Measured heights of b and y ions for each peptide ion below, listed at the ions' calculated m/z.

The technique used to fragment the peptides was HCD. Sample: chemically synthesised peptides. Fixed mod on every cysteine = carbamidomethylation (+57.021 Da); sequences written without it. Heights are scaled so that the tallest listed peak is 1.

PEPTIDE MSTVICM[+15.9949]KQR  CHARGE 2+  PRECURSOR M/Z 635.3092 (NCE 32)
851.423: 1.00 y6
738.339: 0.92 y5
175.119: 0.89 y1
569.789: 0.64 y9 2+
526.273: 0.40 y8 2+
426.215: 0.31 y6 2+
950.491: 0.29 y7
320.127: 0.27 b3
475.749: 0.27 y7 2+
303.178: 0.25 y2
419.196: 0.25 b4
1051.539: 0.22 y8
219.080: 0.21 b2
1138.571: 0.21 y9
431.272: 0.09 y3
369.673: 0.07 y5 2+

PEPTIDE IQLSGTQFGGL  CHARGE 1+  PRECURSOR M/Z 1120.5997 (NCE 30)
242.150: 1.00 b2
393.213: 0.38 y4
355.234: 0.29 b3
600.335: 0.19 b6
766.373: 0.19 y8
521.272: 0.18 y5
875.462: 0.17 b8
728.394: 0.16 b7
879.457: 0.13 y9
189.123: 0.11 y2
246.145: 0.10 y3

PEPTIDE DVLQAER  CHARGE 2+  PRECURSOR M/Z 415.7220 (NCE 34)
616.341: 1.00 y5
503.257: 0.76 y4
375.199: 0.69 y3
215.103: 0.63 b2
175.119: 0.55 y1
304.162: 0.11 y2
308.674: 0.09 y5 2+
252.132: 0.03 y4 2+
328.187: 0.03 b3

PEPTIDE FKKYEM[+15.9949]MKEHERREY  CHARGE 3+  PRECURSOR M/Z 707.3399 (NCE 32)
922.925: 1.00 y13 2+
858.877: 0.69 y12 2+
276.171: 0.37 b2
777.345: 0.20 y11 2+
616.296: 0.14 b9 2+
712.824: 0.10 y10 2+
445.217: 0.08 y6 2+
312.167: 0.07 y4 2+
404.266: 0.05 b3
567.329: 0.05 b4
623.326: 0.05 y4
889.427: 0.03 y6
509.739: 0.02 y7 2+
573.786: 0.02 y8 2+
986.972: 0.02 y14 2+
467.225: 0.01 y3

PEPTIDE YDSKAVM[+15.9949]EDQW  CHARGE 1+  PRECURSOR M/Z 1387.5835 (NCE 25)
1109.493: 1.00 y9
664.330: 0.88 b6
1055.435: 0.82 b9
1183.494: 0.66 b10
940.408: 0.36 b8
565.262: 0.32 b5
811.365: 0.32 b7
724.261: 0.26 y5
823.329: 0.17 y6
894.366: 0.16 y7
494.225: 0.13 b4
1022.461: 0.11 y8
333.156: 0.07 y2
577.225: 0.04 y4
1224.520: 0.04 y10
366.130: 0.03 b3
448.183: 0.03 y3
279.098: 0.02 b2

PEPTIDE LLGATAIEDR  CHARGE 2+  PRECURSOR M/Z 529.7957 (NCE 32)
832.416: 1.00 y8
704.357: 0.24 y6
227.175: 0.23 b2
284.197: 0.14 b3
603.310: 0.14 y5
175.119: 0.09 y1
532.273: 0.09 y4
945.500: 0.09 y9
775.394: 0.07 y7
290.146: 0.06 y2
419.188: 0.05 y3
355.234: 0.02 b4
473.254: 0.02 y9 2+

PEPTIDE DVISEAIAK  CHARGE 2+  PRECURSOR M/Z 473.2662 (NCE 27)
731.430: 1.00 y7
618.346: 0.73 y6
215.103: 0.46 b2
366.219: 0.11 y7 2+
531.314: 0.09 y5
218.150: 0.07 y2
402.271: 0.06 y4
328.187: 0.04 b3
331.234: 0.04 y3
147.113: 0.03 y1

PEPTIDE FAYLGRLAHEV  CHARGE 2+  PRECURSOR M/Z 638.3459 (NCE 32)
892.504: 1.00 b8
781.432: 0.97 y7
1057.579: 0.83 y9
894.516: 0.76 y8
219.113: 0.59 b2
515.285: 0.59 b9 2+
579.806: 0.57 b10 2+
529.293: 0.46 y9 2+
382.176: 0.38 b3
1029.563: 0.35 b9
384.188: 0.30 y3
1128.616: 0.27 y10
564.812: 0.25 y10 2+
708.383: 0.16 b6
821.467: 0.11 b7
455.225: 0.07 y4
247.129: 0.06 y2
447.761: 0.06 y8 2+
568.309: 0.04 y5
724.410: 0.04 y6
118.086: 0.03 y1
411.237: 0.03 b7 2+
446.756: 0.03 b8 2+
495.260: 0.02 b4

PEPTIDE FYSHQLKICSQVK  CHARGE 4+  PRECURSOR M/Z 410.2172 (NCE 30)
414.233: 1.00 y10 3+
621.302: 0.98 y5
443.243: 0.96 y11 3+
497.598: 0.65 y12 3+
734.387: 0.63 y6
664.361: 0.62 y11 2+
147.113: 0.53 y1
620.845: 0.51 y10 2+
461.272: 0.32 y4
552.316: 0.24 y9 2+
862.482: 0.24 y7
246.181: 0.23 y2
431.744: 0.19 y7 2+
975.566: 0.16 y8
488.286: 0.13 y8 2+
1103.624: 0.10 y9
367.697: 0.05 y6 2+
374.240: 0.04 y3

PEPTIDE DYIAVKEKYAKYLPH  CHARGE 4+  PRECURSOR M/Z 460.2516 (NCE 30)
520.636: 1.00 y13 3+
482.942: 0.90 y12 3+
253.130: 0.49 y2
638.856: 0.38 y10 2+
688.390: 0.31 y11 2+
279.098: 0.27 b2
156.077: 0.26 y1
723.909: 0.22 y12 2+
459.263: 0.15 y11 3+
529.277: 0.12 y4
574.809: 0.12 y9 2+
574.991: 0.12 y14 3+
366.214: 0.07 y3
426.240: 0.07 y10 3+
728.409: 0.07 y6
657.372: 0.06 y5
446.240: 0.05 y7 2+
510.287: 0.05 y8 2+
655.361: 0.05 b11 2+
891.472: 0.05 y7

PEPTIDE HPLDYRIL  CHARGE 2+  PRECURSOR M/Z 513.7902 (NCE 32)
889.514: 1.00 y7
564.350: 0.67 y4
792.461: 0.39 y6
679.377: 0.37 y5
445.261: 0.34 y7 2+
235.119: 0.32 b2
448.243: 0.15 b7 2+
391.701: 0.07 b6 2+
463.230: 0.06 b4
132.102: 0.05 y1
245.186: 0.03 y2
401.287: 0.02 y3

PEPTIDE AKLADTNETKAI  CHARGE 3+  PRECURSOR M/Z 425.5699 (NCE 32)
200.139: 1.00 b2
331.234: 0.77 y3
499.287: 0.65 b5
132.102: 0.61 y1
313.223: 0.56 b3
432.282: 0.54 y4
384.261: 0.35 b4
561.324: 0.28 y5
203.139: 0.25 y2
891.442: 0.13 y8
600.335: 0.12 b6
714.378: 0.12 b7
675.367: 0.11 y6

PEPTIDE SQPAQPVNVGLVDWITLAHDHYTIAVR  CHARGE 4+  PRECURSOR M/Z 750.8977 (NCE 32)
905.965: 1.00 y15 2+
216.098: 0.96 b2
698.870: 0.96 y12 2+
1040.552: 0.90 y18 2+
755.412: 0.69 y13 2+
848.452: 0.67 y14 2+
955.500: 0.56 y16 2+
1245.169: 0.44 y22 2+
859.478: 0.37 y7
1111.564: 0.36 y9
1147.108: 0.31 y20 2+
1182.601: 0.31 y10
512.246: 0.22 b5
556.286: 0.22 y9 2+
591.804: 0.22 y10 2+
648.346: 0.22 y11 2+
1396.733: 0.21 y12
175.119: 0.20 y1
974.505: 0.20 y8
1012.042: 0.19 y17 2+
559.356: 0.17 y5
830.448: 0.16 y22 3+
929.164: 0.16 y25 3+
1090.087: 0.16 y19 2+
722.420: 0.13 y6
345.224: 0.12 y3
1091.584: 0.11 b11
1295.686: 0.09 y11
637.336: 0.08 y16 3+
822.410: 0.08 b8
978.500: 0.08 b10
384.188: 0.07 b4
708.367: 0.07 b7
1196.642: 0.07 y21 2+
458.309: 0.06 y4
609.299: 0.04 b6
1509.817: 0.04 y13
1695.897: 0.04 y14
313.151: 0.03 b3
921.479: 0.03 b9
1810.923: 0.03 y15
274.187: 0.02 y2
466.249: 0.02 y12 3+
565.970: 0.02 y14 3+
760.390: 0.02 b21 3+
873.134: 0.02 y23 3+
1305.680: 0.02 b13